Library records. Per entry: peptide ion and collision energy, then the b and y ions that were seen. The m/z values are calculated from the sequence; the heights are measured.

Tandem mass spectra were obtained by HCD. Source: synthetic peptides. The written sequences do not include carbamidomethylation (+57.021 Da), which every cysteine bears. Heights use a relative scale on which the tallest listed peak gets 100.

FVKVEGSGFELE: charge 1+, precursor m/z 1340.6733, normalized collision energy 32
148.060	6	y1
247.144	30	b2
375.239	33	b3
474.307	100	b4
603.350	49	b5
660.372	19	b6
738.330	11	y7
747.404	26	b7
804.425	10	b8
951.493	12	b9
1080.536	20	b10
1094.536	33	y10
1193.620	11	b11

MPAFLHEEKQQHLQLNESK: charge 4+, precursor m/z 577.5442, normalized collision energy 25
147.113	1	y1
229.101	2	b2
234.145	7	y2
300.138	1	b3
494.595	1	y12(3+)
573.287	6	b14(3+)
583.296	2	y14(3+)
620.990	2	y15(3+)
648.996	1	b16(3+)
670.013	6	y16(3+)
692.011	4	b17(3+)
693.692	23	y17(3+)
718.373	2	y6
721.021	3	b18(3+)
726.043	100	y18(3+)
741.389	1	y12(2+)
805.910	3	y13(2+)
831.457	2	y7
874.440	4	y14(2+)
972.991	1	b16(2+)

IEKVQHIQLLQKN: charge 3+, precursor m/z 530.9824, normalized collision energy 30
133.061	35	y1
243.134	51	b2
261.156	32	y2
368.211	16	b6(2+)
389.214	10	y3
424.753	10	b7(2+)
470.297	7	b4
488.782	24	b8(2+)
497.296	11	y8(2+)
502.298	14	y4
545.324	39	b9(2+)
561.325	8	y9(2+)
598.356	4	b5
601.866	20	b10(2+)
610.859	24	y10(2+)
615.382	20	y5
665.896	13	b11(2+)
674.907	100	y11(2+)
729.943	5	b12(2+)
735.415	30	b6
739.428	61	y12(2+)
743.441	17	y6
848.499	9	b7
976.557	10	b8
993.584	8	y8
1089.641	18	b9
1202.726	6	b10
1330.784	4	b11

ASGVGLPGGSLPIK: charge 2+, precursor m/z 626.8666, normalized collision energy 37
147.113	15	y1
159.076	7	b2
216.098	13	b3
260.197	5	y2
315.166	6	b4
357.250	92	y3
372.188	8	b5
384.734	12	y8(2+)
470.334	8	y4
485.272	3	b6
557.366	2	y5
582.325	3	b7
614.387	5	y6
671.409	10	y7
768.461	100	y8
881.545	4	y9
938.567	20	y10
1094.657	1	y12

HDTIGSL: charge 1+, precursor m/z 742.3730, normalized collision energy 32
132.102	2	y1
253.093	100	b2
276.155	5	y3
354.141	52	b3
467.225	24	b4
524.246	23	b5
611.278	16	b6

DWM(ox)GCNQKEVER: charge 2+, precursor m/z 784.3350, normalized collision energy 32
175.119	39	y1
302.114	42	b2
304.162	22	y2
403.230	32	y3
449.149	17	b3
451.738	3	y7(2+)
506.170	4	b4
531.753	12	y8(2+)
532.273	38	y4
560.264	34	y9(2+)
633.782	51	y10(2+)
660.367	25	y5
726.822	40	y11(2+)
788.426	19	y6
902.469	33	y7
908.303	4	b7
1062.500	23	y8
1119.521	100	y9
1165.440	5	b9
1266.557	14	y10
1393.551	3	b11

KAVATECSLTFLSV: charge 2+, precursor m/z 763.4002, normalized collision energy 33
118.086	25	y1
200.139	5	b2
205.118	100	y2
299.208	13	b3
318.202	11	y3
370.245	16	b4
424.203	4	b8(2+)
465.271	2	y4
471.293	12	b5
480.745	4	b9(2+)
531.268	29	b10(2+)
600.335	12	b6
604.803	5	b11(2+)
704.861	4	b13(2+)
760.366	9	b7
847.398	16	b8
960.482	18	b9
1061.530	34	b10
1208.598	30	b11
1321.682	6	b12

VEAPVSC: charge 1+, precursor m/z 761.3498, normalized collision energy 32
179.048	11	y1
229.118	20	b2
266.081	92	y2
300.155	16	b3
365.149	7	y3
397.208	12	b4
462.202	100	y4
496.277	7	b5
533.239	31	y5
583.309	3	b6